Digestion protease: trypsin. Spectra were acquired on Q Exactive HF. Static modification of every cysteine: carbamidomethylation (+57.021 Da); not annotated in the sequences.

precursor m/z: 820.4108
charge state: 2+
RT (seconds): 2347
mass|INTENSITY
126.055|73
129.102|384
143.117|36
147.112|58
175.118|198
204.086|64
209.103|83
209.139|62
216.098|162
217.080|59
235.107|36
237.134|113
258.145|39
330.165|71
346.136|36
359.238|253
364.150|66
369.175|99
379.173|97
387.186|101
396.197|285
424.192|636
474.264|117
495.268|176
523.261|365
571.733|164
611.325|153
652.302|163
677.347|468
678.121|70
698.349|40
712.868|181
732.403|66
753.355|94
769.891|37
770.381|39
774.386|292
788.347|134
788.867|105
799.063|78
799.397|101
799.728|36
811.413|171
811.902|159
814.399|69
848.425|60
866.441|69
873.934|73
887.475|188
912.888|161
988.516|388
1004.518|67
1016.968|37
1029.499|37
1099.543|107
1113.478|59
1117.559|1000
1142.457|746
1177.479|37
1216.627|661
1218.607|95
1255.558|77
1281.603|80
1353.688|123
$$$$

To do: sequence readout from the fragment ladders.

Precursor neutral mass is 1638.807 Da (m/z 820.4108, charge state 2+).

Take water plus a proton (19.018) as the start and read the y series from the C-terminus:
y1 175.118: +156.100 = R
y3 359.238: +184.120 = a gap that may be A + L/I (this step gives no order)
y4 474.264: +115.026 = D
y5 611.325: +137.061 = H
y6 774.386: +163.061 = Y
y7 887.475: +113.089 = L/I
y8 988.516: +101.041 = T
y9 1117.559: +129.043 = E
y10 1216.627: +99.068 = V
y11 1353.688: +137.061 = H
From the final y ion to the full peptide (MH+): 286.13 = a stretch of undetermined residues

With a proton (1.007) as the starting point, the b ladder from the N-terminus reads:
b2 216.098: +215.091 = a gap that may be N + T, or Q + S (this step gives no order)
b4 424.192: +208.094 = a gap that may be A + H (this step gives no order)
b5 523.261: +99.069 = V
b6 652.302: +129.041 = E
b7 753.355: +101.053 = T
b8 866.441: +113.086 = L/I
b9 1029.499: +163.058 = Y

Between the cleavages of b 216.098 and y 1353.688, by the precursor mass: 71.04 = A

Combined: {215.091}AHVETLYHD{184.120}R. These steps give only the mass of each gap. Leu and Ile weigh the same, so both are written L.

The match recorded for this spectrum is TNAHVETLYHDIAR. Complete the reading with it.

215.091 Da is TN, whose residues add up to 215.091.
184.120 Da is IA, whose residues add up to 184.121.
Peptide mass: 1638.811 Da (calculated).

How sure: confident, 99%
Labelled peaks:
- 175.118: y1+
- 359.238: y3+
- 474.264: y4+
- 611.325: y5+
- 774.386: y6+
- 887.475: y7+
- 988.516: y8+
- 1117.559: y9+
- 1216.627: y10+
- 1353.688: y11+
- 677.347: y11++
- 712.868: y12++
- 769.891: y13++
- 216.098: b2+
- 424.192: b4+
- 523.261: b5+
- 652.302: b6+
- 753.355: b7+
- 866.441: b8+
- 1029.499: b9+
- 1099.543: y9-H2O+
- 848.425: b8-H2O+
- 396.197: a4+
- 495.268: a5+
- 811.413: p-H2O++
- 811.902: p-NH3++
- 209.103: internal-AH
- 209.139: internal-HV-CO
- 237.134: internal-HV
- 330.165: internal-VET